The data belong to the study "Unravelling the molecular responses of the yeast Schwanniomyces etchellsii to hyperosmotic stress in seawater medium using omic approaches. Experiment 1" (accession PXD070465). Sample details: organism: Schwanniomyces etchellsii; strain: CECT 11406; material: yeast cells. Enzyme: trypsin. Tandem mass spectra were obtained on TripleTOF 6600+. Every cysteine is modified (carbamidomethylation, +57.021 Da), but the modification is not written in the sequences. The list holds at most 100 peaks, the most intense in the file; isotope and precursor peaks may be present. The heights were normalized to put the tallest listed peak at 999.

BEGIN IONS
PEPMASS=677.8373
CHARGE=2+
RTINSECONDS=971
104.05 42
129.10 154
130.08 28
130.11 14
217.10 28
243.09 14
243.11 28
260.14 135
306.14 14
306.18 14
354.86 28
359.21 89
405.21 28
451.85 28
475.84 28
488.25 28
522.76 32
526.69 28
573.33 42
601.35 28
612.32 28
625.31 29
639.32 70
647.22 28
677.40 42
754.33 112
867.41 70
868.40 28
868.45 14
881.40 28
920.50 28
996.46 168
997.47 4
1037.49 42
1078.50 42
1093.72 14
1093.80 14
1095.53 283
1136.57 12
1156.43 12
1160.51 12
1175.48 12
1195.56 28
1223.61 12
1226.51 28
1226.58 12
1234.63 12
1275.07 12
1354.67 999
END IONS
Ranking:
1) MKVEIDSFSGNK (prob. 0.99)
PTMs: none | Formula: C58H95N15O20S | Theoretical neutral mass: 1353.6599 Da | Mass error: +0.1 ppm | Share of listed intensity explained: 78% | Bonds covered: 8 of 11 | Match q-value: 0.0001 | Neutral mass: 1353.660 Da | Stretches of unproven order: S7-F8, G10-K12
Labelled peaks: 104.05: imm M, 129.10: y1-H2O+, 130.08: y1-NH3+, 243.11: b2-NH3+, 260.14: b2+, 359.21: b3+, 405.21: y4+, 488.25: b4+, 612.32: y11++, 639.32: y6+, 754.33: y7+, 867.41: y8+, 996.46: y9+, 997.47: y9+ isotope, 1037.49: b9+, 1078.50: y10-NH3+, 1095.53: y10+, 1223.61: y11+, 1354.67: precursor+